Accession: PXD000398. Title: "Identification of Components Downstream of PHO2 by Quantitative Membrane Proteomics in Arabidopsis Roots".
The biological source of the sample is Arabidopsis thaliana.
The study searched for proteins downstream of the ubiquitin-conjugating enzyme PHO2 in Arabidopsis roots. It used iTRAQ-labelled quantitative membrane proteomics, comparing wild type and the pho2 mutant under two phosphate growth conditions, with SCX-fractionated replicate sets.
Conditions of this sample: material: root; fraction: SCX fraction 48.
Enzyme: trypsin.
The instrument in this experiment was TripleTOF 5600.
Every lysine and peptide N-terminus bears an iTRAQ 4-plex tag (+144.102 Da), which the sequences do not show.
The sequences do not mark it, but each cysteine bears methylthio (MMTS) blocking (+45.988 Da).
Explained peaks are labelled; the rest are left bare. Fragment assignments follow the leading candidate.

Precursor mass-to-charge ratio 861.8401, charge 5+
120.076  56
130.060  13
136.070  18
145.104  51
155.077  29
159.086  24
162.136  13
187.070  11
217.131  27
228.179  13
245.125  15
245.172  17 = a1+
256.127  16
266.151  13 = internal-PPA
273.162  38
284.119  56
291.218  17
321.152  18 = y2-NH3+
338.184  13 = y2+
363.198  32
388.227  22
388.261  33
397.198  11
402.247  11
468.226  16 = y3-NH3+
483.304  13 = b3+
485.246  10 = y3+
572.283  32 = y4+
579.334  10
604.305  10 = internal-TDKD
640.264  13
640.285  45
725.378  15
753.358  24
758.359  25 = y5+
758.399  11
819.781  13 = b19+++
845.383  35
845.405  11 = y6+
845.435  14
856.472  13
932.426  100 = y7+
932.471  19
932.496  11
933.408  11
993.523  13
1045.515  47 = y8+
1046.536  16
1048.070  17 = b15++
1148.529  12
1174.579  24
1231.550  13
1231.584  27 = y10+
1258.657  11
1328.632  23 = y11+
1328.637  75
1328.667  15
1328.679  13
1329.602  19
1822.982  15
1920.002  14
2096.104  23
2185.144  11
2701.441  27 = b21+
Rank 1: QPIGTSAQTDKDYKEPPPAPFFEPGELSSWSFYR
Chance of being right: 0.90
Molecular formula: C191[13C]9H290N45[15N]3O58
Theoretical neutral mass: 4304.1432 Da
Error: +4.9 ppm
Backbone bonds with an ion: 13 of 33
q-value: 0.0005
Protein: Aquaporin PIP1-3 (PIP1-3, Q08733)
Location: 19-52
Taxon: Arabidopsis thaliana
Measured neutral mass: 4304.164 Da
Order not shown by the fragments: Q1-I3, G4-E15, P16-A19, P20-F21, F22-E23, G25-E26, Y33-R34